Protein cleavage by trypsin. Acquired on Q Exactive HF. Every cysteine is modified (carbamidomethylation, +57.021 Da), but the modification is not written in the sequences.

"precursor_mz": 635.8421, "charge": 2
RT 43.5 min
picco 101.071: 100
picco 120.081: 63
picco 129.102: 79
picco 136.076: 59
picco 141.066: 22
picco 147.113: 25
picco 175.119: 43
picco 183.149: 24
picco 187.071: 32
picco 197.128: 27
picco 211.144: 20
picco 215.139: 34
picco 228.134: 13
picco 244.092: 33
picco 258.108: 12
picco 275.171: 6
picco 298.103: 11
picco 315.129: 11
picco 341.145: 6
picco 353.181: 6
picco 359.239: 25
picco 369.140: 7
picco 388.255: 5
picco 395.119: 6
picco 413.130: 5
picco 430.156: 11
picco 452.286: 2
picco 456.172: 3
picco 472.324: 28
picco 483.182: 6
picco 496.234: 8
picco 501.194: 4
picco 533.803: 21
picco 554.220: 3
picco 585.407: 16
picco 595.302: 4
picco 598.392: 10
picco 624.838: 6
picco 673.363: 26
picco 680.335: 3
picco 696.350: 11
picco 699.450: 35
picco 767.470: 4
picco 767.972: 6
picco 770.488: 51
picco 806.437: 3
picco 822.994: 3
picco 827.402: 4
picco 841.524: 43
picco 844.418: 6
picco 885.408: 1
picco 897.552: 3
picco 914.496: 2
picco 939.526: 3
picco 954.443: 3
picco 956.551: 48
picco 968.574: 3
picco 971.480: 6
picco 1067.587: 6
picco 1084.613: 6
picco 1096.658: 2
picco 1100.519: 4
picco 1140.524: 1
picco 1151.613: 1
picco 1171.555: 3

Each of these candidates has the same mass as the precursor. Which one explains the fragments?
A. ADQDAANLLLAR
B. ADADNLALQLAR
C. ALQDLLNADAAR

Result: A, ADQDAANLLLAR. Totals of matched b and y ions: 13 for A, 5 for B and 1 for C.

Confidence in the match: very strong
Interpreted peaks: 101.071 -> imm(Q), 770.488 -> y(7), 956.551 -> y(9), 175.119 -> y(1), 841.524 -> y(8), 699.450 -> y(6), 187.071 -> b(2), 472.324 -> y(4), 359.239 -> y(3), 533.803 -> y(10)-H2O 2+, 585.407 -> y(5), 258.108 -> int. DAA, 315.129 -> b(3), 298.103 -> b(3)-NH3, 430.156 -> b(4), 483.182 -> b(5)-H2O, 1067.587 -> y(10)-NH3, 1084.613 -> y(10), 413.130 -> b(4)-NH3, 501.194 -> b(5), 939.526 -> y(9)-NH3, 554.220 -> b(6)-H2O